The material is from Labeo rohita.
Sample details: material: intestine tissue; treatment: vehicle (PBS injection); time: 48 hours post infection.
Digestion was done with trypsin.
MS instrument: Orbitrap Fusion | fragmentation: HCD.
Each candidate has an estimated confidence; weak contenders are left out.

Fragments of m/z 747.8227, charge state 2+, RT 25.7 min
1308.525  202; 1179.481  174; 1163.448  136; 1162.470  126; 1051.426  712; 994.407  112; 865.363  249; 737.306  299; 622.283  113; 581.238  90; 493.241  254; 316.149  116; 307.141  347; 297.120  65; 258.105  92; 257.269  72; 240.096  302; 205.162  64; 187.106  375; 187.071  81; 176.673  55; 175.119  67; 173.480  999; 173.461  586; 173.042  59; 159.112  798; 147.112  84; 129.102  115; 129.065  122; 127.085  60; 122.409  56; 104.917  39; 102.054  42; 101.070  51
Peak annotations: 147.112 = y1 | 307.141 = y2 | 493.241 = y4 | 622.283 = y5 | 737.306 = y6 | 865.363 = y7 | 994.407 = y8 | 1051.426 = y9 | 1179.481 = y10 | 1308.525 = y11 | 187.106 = b2 | 316.149 = b3 | 129.102 = y1-H2O | 1162.470 = y10-NH3 | 581.238 = y10-H2O^2 | 159.112 = a2 | 187.071 = int GE | 240.096 = int EQ-H2O | 258.105 = int EQ | 101.070 = imm Q | 102.054 = imm E
Interpretation: SVEQGEQDESVC[Carbamidomethyl]K, 0.99
Modified residues: carbamidomethylation on C12 | Calculated mass: 1493.6304 Da | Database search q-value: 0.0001 | Organism: Labeo rohita | Observed mass: 1493.631 Da